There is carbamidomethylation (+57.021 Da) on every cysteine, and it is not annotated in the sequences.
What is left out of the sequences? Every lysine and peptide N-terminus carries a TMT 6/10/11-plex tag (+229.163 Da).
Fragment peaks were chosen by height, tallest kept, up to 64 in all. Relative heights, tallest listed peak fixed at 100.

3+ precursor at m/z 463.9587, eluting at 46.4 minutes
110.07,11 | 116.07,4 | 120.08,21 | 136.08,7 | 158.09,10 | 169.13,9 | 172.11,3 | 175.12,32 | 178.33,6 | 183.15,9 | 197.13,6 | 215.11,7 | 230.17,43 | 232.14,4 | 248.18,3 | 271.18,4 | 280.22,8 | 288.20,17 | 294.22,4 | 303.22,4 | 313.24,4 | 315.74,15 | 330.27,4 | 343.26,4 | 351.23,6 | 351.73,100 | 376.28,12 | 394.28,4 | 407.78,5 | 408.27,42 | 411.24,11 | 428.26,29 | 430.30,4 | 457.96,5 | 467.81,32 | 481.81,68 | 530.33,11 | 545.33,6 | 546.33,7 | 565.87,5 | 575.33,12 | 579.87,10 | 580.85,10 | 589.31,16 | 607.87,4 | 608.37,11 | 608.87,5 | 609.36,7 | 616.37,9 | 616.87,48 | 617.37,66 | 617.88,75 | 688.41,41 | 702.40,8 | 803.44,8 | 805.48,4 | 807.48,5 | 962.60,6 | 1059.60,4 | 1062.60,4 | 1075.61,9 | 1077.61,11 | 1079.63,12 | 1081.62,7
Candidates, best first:
#1 KDLFPVGR	very strong, 99%
Molecular formula: C59[13C]8H110N14[15N]2O15
Share of listed intensity explained: 50%
Bonds covered: 7 of 7
Protein: Quinone oxidoreductase-like protein 1 (CRYZL1, O95825)
Fragment matches: 175.12 y1, 232.14 y2, 428.26 y4, 575.33 y5, 688.41 y6, 803.44 y7, 294.22 b1++, 351.73 b2++, 408.27 b3++, 962.60 b4, 481.81 b4++, 530.33 b5++, 579.87 b6++, 608.37 b7++, 158.09 y1-NH3, 215.11 y2-NH3, 411.24 y4-NH3, 457.96 p-H2O+++, 169.13 int PV-CO, 197.13 int PV, 120.08 Imm-F, 230.17 cleaved tag

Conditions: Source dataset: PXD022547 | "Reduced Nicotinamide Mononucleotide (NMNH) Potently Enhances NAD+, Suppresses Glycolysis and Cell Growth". Taxonomy: Homo sapiens. Recorded for this sample: material: cultured cells. Peptides were generated by digestion with trypsin. MS2 spectra: HCD, acquired on Orbitrap Fusion Lumos.